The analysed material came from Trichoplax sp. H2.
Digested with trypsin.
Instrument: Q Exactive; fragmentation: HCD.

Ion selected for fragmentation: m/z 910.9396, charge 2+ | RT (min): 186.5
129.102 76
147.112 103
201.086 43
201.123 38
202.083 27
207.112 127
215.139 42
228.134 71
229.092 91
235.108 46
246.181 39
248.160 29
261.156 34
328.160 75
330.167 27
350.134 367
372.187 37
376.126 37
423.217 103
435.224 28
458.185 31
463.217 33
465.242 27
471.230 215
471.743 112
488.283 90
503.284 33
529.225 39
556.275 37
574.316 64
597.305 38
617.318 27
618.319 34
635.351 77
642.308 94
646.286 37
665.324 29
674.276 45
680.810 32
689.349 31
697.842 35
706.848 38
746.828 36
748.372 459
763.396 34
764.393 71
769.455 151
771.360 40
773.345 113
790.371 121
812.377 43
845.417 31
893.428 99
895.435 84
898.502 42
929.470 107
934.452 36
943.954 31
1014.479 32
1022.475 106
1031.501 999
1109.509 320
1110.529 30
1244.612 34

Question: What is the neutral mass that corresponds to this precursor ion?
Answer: From (m/z − 1.00728) × 2 we get 1819.865 Da.

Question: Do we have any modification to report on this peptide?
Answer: The answer is no.

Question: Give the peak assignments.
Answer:
129.102	y1-H2O
147.112	y1
207.112	a2
235.108	b2
261.156	y2
328.160	internal-NNV
350.134	b3
372.187	y3-H2O
435.224	a4
458.185	internal-PASSD
463.217	b4
503.284	y4
529.225	internal-PASSDA
574.316	y5
674.276	b6-NH3
689.349	y6
773.345	b7-NH3
790.371	b7
934.452	y9
1014.479	y10-NH3
1031.501	y10
1244.612	y12

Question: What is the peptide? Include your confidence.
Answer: SFDINNVPASSDAIENK, firm